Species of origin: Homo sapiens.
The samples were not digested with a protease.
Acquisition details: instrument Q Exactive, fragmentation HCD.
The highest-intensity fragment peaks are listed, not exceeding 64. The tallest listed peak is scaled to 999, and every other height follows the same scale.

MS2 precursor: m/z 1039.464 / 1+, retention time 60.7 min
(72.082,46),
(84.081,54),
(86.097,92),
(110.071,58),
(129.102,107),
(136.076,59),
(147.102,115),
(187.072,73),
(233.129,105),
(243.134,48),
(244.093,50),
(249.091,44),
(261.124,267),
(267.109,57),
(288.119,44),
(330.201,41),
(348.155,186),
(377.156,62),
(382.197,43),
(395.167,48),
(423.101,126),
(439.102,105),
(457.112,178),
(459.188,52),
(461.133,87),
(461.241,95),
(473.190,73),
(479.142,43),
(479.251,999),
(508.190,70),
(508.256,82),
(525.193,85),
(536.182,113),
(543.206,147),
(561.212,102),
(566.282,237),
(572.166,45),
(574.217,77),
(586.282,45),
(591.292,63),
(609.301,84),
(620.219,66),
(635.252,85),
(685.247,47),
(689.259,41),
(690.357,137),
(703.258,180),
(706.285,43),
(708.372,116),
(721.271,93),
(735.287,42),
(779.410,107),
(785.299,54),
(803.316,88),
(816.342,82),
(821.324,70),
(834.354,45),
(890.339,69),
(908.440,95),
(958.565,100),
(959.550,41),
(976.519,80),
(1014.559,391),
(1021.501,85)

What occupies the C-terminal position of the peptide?
Leucine or isoleucine (L/I)

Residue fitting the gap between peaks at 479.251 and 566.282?
Spacing 87.031 -> serine (S), residue mass 87.032.

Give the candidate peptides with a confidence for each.
  GEGETSPYSL (confidence 0.99)

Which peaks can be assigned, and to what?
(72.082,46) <n/a>,
(84.081,54) <n/a>,
(86.097,92) <immonium L/I>,
(110.071,58) <n/a>,
(129.102,107) <n/a>,
(136.076,59) <immonium Y>,
(147.102,115) <n/a>,
(187.072,73) <b2>,
(233.129,105) <n/a>,
(243.134,48) <n/a>,
(244.093,50) <b3>,
(249.091,44) <n/a>,
(261.124,267) <n/a>,
(267.109,57) <n/a>,
(288.119,44) <GET internal>,
(330.201,41) <n/a>,
(348.155,186) <SPY internal>,
(377.156,62) <n/a>,
(382.197,43) <y3>,
(395.167,48) <n/a>,
(423.101,126) <n/a>,
(439.102,105) <n/a>,
(457.112,178) <n/a>,
(459.188,52) <n/a>,
(461.133,87) <n/a>,
(461.241,95) <y4-H2O>,
(473.190,73) <n/a>,
(479.142,43) <n/a>,
(479.251,999) <y4>,
(508.190,70) <n/a>,
(508.256,82) <n/a>,
(525.193,85) <n/a>,
(536.182,113) <n/a>,
(543.206,147) <b6-H2O>,
(561.212,102) <b6>,
(566.282,237) <y5>,
(572.166,45) <n/a>,
(574.217,77) <n/a>,
(586.282,45) <n/a>,
(591.292,63) <n/a>,
(609.301,84) <n/a>,
(620.219,66) <n/a>,
(635.252,85) <n/a>,
(685.247,47) <n/a>,
(689.259,41) <n/a>,
(690.357,137) <n/a>,
(703.258,180) <n/a>,
(706.285,43) <n/a>,
(708.372,116) <n/a>,
(721.271,93) <n/a>,
(735.287,42) <n/a>,
(779.410,107) <n/a>,
(785.299,54) <n/a>,
(803.316,88) <b8-H2O>,
(816.342,82) <n/a>,
(821.324,70) <b8>,
(834.354,45) <n/a>,
(890.339,69) <n/a>,
(908.440,95) <n/a>,
(958.565,100) <n/a>,
(959.550,41) <n/a>,
(976.519,80) <n/a>,
(1014.559,391) <n/a>,
(1021.501,85) <n/a>

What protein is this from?
E3 ubiquitin-protein ligase HUWE1 (HUWE1, Q7Z6Z7), residues 3417 to 3426.

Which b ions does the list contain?
b2, b3, b6 and b8.

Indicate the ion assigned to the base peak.
You are looking at y4 at m/z 479.251, which corresponds to the last 4 residues (PYSL), charge 1+.